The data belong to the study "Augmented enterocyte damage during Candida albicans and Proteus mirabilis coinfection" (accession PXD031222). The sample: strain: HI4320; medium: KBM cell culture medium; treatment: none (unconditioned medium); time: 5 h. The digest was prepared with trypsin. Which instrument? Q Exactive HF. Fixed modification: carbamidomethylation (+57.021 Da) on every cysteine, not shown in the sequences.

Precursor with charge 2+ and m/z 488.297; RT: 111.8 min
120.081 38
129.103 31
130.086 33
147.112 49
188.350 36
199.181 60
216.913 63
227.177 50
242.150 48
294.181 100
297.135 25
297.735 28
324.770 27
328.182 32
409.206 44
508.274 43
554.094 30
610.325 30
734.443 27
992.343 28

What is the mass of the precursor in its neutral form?
From (m/z − 1.00728) × 2 we get 974.579 Da.

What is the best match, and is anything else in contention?
AGLILVDFK - 99%

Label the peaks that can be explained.
y1 147.112
y2 294.181
y3 409.206
y4 508.274
y6 734.443
b3 242.150
y1-H2O 129.103
y1-NH3 130.086
internal-LI-CO 199.181
internal-LI 227.177
imm(F) 120.081

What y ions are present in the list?
y1, y2, y3, y4 and y6.

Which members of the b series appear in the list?
b3.

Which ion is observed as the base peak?
Ion: y2. m/z: 294.181. Corresponds to the last 2 residues (FK), charge 1+.

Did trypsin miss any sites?
No, none.